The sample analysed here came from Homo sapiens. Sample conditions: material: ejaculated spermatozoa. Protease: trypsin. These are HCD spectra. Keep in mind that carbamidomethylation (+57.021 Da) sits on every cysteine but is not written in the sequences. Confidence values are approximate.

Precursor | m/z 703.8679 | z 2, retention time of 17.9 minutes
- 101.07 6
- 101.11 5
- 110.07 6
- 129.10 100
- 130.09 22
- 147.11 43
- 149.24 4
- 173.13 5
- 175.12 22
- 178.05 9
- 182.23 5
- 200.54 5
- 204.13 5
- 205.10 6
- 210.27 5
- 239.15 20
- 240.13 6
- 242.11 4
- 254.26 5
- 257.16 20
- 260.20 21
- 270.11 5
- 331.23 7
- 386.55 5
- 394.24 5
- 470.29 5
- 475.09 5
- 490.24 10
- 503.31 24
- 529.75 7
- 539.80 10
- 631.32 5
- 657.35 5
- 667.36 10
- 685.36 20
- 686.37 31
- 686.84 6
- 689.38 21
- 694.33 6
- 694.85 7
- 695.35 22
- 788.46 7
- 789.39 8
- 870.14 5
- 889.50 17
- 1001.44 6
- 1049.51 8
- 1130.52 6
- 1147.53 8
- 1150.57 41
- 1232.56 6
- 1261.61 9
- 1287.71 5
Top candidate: KQTCTVADATAIK - secure, 99%
Mods: only the fixed ones | Molecular formula: C58H103N17O21S | Precursor mass error: -1.6 ppm | Neutral mass: 1405.721 Da | Order not fixed by the main ion series: K1-Q2, A9-T10
Peak annotations: 101.07 is immonium Q, 101.11 is a1, 129.10 is y1-H2O, 130.09 is y1-NH3, 147.11 is y1, 239.15 is b2-H2O, 240.13 is b2-NH3, 257.16 is b2, 260.20 is y2, 331.23 is y3, 503.31 is y5, 529.75 is b10-H2O(2+), 689.38 is y7, 694.85 is parent-H2O(2+), 695.35 is parent-NH3(2+), 788.46 is y8, 789.39 is b7, 889.50 is y9, 1049.51 is y10, 1130.52 is b11-NH3, 1147.53 is b11, 1150.57 is y11, 1261.61 is y12-NH3